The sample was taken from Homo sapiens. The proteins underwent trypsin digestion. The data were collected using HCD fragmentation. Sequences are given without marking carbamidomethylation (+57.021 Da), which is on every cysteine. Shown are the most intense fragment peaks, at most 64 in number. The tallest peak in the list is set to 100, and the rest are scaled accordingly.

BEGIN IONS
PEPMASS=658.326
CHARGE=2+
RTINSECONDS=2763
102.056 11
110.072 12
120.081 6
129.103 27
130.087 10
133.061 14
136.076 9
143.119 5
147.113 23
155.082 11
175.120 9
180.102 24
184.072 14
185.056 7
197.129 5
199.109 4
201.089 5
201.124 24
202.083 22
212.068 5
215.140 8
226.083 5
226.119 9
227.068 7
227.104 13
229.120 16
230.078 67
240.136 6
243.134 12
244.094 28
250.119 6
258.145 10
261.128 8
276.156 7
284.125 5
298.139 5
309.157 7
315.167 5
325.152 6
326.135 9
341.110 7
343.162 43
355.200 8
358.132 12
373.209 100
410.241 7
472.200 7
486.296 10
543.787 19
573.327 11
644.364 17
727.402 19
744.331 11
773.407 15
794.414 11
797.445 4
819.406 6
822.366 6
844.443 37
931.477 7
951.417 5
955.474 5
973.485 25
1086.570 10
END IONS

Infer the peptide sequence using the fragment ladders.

The neutral mass of the precursor (m/z 658.326, 2+) is 1314.637 Da.

The y series is read from the C-terminus and starts from water plus a proton (19.018):
y1 147.113: +128.095 = K
y2 276.156: +129.043 = E
y3 373.209: +97.053 = P
y4 486.296: +113.087 = L/I
y5 573.327: +87.031 = S
y6 644.364: +71.037 = A
y7 773.407: +129.043 = E
y8 844.443: +71.036 = A
y9 973.485: +129.042 = E
y10 1086.570: +113.085 = L/I
How far from the last y ion to MH+? 229.07 = a gap that fits D + N (order open)

b series (read from the N-terminus; start 1.007, a proton):
b2 230.078: +229.071 = a gap that fits D + N (order open)
b3 343.162: +113.084 = L/I
b4 472.200: +129.038 = E

That gives [229.071 Da]LEAEASLPEK; these steps do not settle the rest. Leu and Ile weigh the same, so both are written L.

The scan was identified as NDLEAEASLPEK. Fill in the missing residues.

The gap of 229.071 is ND, calculated 229.070.
Calculated mass 1314.630 Da; observed 1314.637 Da.

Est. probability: 0.90
Assigned peaks: immonium E 102.056, y1-H2O 129.103, y1-NH3 130.087, y1 147.113, internal-PE-CO 199.109, internal-EA 201.089, internal-SL 201.124, a2 202.083, b2-H2O 212.068, internal-LE-CO 215.140, internal-PE 227.104, internal-DL 229.120, b2 230.078, internal-LE 243.134, y2-H2O 258.145, y2 276.156, a3 315.167, b3-H2O 325.152, b3-NH3 326.135, b3 343.162, y3-H2O 355.200, y3 373.209, b4 472.200, y4 486.296, y10++ 543.787, y5 573.327, y6 644.364, y7 773.407, y8 844.443, y9-H2O 955.474, y9 973.485, y10 1086.570